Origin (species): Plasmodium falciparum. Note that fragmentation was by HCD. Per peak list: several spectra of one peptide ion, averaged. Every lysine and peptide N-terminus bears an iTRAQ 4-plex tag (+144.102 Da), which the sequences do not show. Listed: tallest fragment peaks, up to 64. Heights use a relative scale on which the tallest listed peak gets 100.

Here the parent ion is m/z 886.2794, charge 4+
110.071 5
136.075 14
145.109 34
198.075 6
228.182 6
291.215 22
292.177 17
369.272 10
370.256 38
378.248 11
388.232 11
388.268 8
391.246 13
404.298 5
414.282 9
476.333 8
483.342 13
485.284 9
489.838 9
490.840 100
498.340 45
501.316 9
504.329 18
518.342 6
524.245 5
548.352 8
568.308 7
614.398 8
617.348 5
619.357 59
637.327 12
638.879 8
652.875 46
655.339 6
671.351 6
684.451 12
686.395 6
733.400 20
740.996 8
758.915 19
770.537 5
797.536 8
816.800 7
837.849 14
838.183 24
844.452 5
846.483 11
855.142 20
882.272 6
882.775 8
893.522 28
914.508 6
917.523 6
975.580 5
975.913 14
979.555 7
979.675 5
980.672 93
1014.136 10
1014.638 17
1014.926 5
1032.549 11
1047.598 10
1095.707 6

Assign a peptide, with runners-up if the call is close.
* FVIDNLADKPNGNYVILKDPLKPLLR (0.99)

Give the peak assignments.
y4 (498.340) | y5 (770.537) | y7 (980.672) | y7++ (490.840) | y8 (1095.707) | y8++ (548.352) | y9++ (684.451) | y10++ (740.996) | y11++ (797.536) | y15++ (1014.136) | b1 (292.177) | b2 (391.246) | b3 (504.329) | b4 (619.357) | b5 (733.400) | b6 (846.483) | b7 (917.523) | b8 (1032.549) | b9++ (652.875) | a3 (476.333) | internal KP (370.256) | internal DK (388.232) | internal PLK (483.342) | internal DKP (485.284) | internal LKD (501.316) | internal ILKD (614.398) | immonium Y (136.075) | cleaved tag (145.109) | y15++ iso1 (1014.638)

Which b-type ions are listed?
b1, b2, b3, b4, b5, b6, b7, b8 and b9.

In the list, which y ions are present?
y4, y5, y7, y8, y9, y10, y11 and y15.

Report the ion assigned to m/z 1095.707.
m/z 1095.707 is due to y8, that is, the last 8 residues (DPLKPLLR), charge 1+.